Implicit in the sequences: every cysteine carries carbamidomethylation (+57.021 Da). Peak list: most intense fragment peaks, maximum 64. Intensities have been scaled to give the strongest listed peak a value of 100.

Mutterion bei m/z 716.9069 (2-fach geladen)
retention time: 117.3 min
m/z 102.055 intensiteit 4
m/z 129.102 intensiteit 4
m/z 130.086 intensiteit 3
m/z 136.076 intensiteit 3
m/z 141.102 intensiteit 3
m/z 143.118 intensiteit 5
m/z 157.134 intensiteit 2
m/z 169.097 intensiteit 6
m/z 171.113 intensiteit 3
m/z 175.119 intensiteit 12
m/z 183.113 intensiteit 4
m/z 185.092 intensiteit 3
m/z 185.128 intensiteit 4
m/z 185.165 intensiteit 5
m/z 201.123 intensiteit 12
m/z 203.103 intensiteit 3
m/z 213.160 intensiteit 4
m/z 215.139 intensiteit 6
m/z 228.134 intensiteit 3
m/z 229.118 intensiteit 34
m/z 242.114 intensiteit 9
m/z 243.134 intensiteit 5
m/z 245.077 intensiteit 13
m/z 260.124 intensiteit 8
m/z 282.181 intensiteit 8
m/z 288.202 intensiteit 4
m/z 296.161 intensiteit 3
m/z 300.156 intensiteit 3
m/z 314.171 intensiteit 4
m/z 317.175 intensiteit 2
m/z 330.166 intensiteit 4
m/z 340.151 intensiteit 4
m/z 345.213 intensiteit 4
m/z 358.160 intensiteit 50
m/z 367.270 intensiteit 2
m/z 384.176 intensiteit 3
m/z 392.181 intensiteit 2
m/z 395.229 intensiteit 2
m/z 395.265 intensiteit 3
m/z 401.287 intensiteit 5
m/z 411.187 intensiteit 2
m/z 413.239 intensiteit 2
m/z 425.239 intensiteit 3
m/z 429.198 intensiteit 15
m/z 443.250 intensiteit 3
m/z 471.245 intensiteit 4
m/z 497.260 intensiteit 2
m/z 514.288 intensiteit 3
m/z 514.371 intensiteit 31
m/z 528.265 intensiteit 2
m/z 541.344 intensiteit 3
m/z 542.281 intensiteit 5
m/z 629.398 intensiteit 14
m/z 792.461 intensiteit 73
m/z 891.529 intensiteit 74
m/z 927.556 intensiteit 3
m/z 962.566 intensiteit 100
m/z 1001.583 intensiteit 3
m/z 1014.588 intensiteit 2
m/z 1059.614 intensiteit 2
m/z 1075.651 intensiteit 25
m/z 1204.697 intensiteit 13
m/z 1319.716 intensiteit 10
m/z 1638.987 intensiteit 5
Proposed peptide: LDELAVYDILIR
Match confidence: 99%
Modifications: none | Molecular formula: C66H109N15O20 | Explained intensity: 84% | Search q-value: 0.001 | From protein: acid phosphatase (725215, A0A7M7H3H4) | Location: 226-237 | Neutral mass: 1431.799 Da | Order not shown by the fragments: none
Peak labels: 175.12 (y1), 288.20 (y2), 401.29 (y3), 514.37 (y4), 629.40 (y5), 792.46 (y6), 891.53 (y7), 962.57 (y8), 1075.65 (y9), 1204.70 (y10), 1319.72 (y11), 229.12 (b2), 358.16 (b3), 471.25 (b4), 542.28 (b5), 340.15 (b3-H2O), 201.12 (a2), 330.17 (a3), 443.25 (a4), 514.29 (a5), 143.12 (internal-AV-CO), 157.13 (internal-LA-CO), 171.11 (internal-AV), 185.13 (internal-LA), 215.14 (internal-EL-CO), 243.13 (internal-EL), 245.08 (internal-DE), 296.16 (internal-ELA-H2O), 314.17 (internal-ELA), 392.18 (internal-YDI), 413.24 (internal-ELAV), 429.20 (internal-DELA), 102.06 (imm E), 136.08 (imm Y)

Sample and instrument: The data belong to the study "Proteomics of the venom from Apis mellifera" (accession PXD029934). The sample analysed here came from Apis mellifera. Proteo-transcriptomic and comparative genomic study of the origin of bee venom genes across hymenopteran genomes. This dataset holds a single shotgun proteomics run of crude honeybee venom used to validate transcriptome-predicted venom proteins. Sample details: material: crude venom. Digested with trypsin. The instrument was Q Exactive HF-X.